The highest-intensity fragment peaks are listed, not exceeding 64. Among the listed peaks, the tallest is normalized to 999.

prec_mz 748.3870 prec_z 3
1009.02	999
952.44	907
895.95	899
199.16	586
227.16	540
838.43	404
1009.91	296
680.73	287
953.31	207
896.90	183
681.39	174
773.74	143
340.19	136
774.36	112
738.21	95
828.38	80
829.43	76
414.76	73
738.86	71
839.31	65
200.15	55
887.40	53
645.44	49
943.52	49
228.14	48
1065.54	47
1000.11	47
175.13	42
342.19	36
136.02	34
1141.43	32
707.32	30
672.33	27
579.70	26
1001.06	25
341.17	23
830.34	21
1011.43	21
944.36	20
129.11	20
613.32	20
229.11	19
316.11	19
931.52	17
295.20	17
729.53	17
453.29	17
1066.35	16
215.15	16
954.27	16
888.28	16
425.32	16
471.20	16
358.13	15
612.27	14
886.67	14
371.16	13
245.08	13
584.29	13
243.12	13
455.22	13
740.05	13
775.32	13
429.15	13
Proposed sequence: LIILDEADAMTNDAQNALRR, probability 0.99
Elemental formula: C93H159N29O33S; Mass error: +0.7 ppm; Explained intensity: 73%; Bond coverage: 13 of 19; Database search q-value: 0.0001; Order not fixed by the main ion series: T11-N12, A14-R19
Ion assignments:
1009.02  y18^2+
952.44  y17^2+
895.95  y16^2+
199.16  a2
227.16  b2
838.43  y15^2+
680.73  y12^2+
773.74  y14^2+
340.19  b3
738.21  y13^2+
828.38  y7
414.76  y7^2+
645.44  y11^2+
943.52  y8
1065.54  y19^2+
1000.11  y18-H2O^2+
175.13  y1
579.70  y10^2+
944.36  y8 13C

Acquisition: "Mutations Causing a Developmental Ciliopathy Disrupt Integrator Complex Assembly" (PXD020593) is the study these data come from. Species in the dataset: Drosophila melanogaster and Homo sapiens. Sample conditions: strain: S2. The protease here was trypsin. The data come from Orbitrap Fusion. Fragment m/z values are accurate only to about 0.5.